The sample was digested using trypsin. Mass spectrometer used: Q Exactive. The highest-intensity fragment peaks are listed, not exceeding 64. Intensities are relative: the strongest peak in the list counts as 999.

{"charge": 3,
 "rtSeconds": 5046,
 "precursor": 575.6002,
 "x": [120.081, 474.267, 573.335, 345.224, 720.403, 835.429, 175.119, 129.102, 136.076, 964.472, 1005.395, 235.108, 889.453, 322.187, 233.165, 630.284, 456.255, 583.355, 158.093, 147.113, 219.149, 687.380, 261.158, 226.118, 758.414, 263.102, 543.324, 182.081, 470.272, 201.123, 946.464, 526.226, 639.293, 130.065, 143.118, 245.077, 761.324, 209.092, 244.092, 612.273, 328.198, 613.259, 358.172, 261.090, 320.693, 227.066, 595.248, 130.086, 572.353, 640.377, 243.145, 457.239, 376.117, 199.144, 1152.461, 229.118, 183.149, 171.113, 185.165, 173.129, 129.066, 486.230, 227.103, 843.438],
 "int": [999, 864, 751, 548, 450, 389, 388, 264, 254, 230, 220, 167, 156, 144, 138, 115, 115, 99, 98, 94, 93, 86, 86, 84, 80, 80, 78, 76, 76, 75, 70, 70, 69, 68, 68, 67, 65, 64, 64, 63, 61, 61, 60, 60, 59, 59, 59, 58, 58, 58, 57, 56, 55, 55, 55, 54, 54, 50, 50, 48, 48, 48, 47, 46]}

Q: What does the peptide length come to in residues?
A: It contains 15 residues.

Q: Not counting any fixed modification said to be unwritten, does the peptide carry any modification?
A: Nope.

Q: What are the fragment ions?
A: 120.08 is imm(F); 143.12 is internal GL-CO; 158.09 is y1-NH3; 171.11 is internal GL; 175.12 is y1; 201.12 is internal VE-CO; 226.12 is b2-NH3; 227.07 is internal ED-H2O; 229.12 is internal VE; 235.11 is b4-NH3^2; 243.15 is b2; 244.09 is internal DQ; 245.08 is internal ED; 261.09 is internal ME; 263.10 is internal DF; 328.20 is y3-NH3; 345.22 is y3; 358.17 is b3; 376.12 is internal MED; 456.26 is y4-H2O; 457.24 is y4-NH3; 474.27 is y4; 486.23 is b4; 526.23 is b5-NH3; 573.34 is y5; 612.27 is b6-H2O; 613.26 is b6-NH3; 630.28 is b6; 720.40 is y6; 761.32 is b7; 835.43 is y7; 946.46 is y8-H2O; 964.47 is y8; 1005.40 is b9; 1152.46 is b10

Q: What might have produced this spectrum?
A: NKDQGSMEDFVEGLR
ID confidence: confident